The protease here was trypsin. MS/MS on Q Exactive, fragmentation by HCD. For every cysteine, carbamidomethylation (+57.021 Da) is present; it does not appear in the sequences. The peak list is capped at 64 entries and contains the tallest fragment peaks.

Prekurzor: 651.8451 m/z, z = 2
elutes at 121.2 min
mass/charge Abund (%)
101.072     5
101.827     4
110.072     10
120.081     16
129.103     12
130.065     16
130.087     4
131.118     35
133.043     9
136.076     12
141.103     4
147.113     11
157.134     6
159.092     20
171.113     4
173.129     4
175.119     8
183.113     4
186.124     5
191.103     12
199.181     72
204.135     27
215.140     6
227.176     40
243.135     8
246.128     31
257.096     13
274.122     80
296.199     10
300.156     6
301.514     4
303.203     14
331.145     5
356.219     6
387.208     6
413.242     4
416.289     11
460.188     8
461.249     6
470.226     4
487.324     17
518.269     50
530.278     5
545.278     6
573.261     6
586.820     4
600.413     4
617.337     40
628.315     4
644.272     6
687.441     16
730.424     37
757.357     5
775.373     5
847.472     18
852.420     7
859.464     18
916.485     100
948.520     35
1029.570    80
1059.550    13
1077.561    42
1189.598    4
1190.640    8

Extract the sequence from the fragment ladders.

The precursor is at m/z 651.8451, its charge is 2+, and its neutral mass is 1301.676 Da.

The y series goes from the C-terminus, and its starting value is water plus a proton (19.018):
y1 175.119: +156.101 = R
y? 461.249: +286.130 = residues left unassigned
y? 518.269: +57.020 = G
y? 617.337: +99.068 = V
y? 730.424: +113.087 = L/I
y? 859.464: +129.040 = E
y? 916.485: +57.021 = G
y? 1029.570: +113.085 = L/I
y? 1189.598: +160.028 = C(+57.02)
From the end of the y ladder to the whole peptide (MH+): 113.08 = L/I

b ladder, read from the N-terminal end, beginning with a proton (1.007):
b2 274.122: +273.115 = possibly C(+57.02) + L/I, or S + W (order not shown)
b3 387.208: +113.086 = L/I

That gives LCLGELVG{286.130}R; these steps do not settle the rest. L = Leu or Ile.

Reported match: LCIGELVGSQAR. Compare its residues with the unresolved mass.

286.130 Da is SQA, whose residues add up to 286.128.
The whole peptide comes to 1301.676 Da, against 1301.676 measured.

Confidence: near certain
Ion assignments:
y9: 916.485
b2: 274.122
y10: 1029.570
y5: 518.269
y6: 617.337
y7: 730.424
a2: 246.128
y8: 859.464
imm. C(cam): 133.043
internal-EL: 243.135
y1: 175.119
internal-CIGE: 460.188
internal-EL-28: 215.140
y4: 461.249
internal-IGE: 300.156
b3: 387.208
imm. Q: 101.072
internal-CIG: 331.145
y11: 1189.598
internal-IG: 171.113
internal-IGEL: 413.242
Another precursor seems to contribute: LLETCSIALVGK, 2+, precursor 652.37. Ions: y1 147.113, y2 204.135, b2 227.176, y3 303.203, b3 356.219, y4 416.289, y5 487.324, y6 600.413, y7 687.441, y8 847.472, y9 948.520, y10 1077.561, y11 1190.640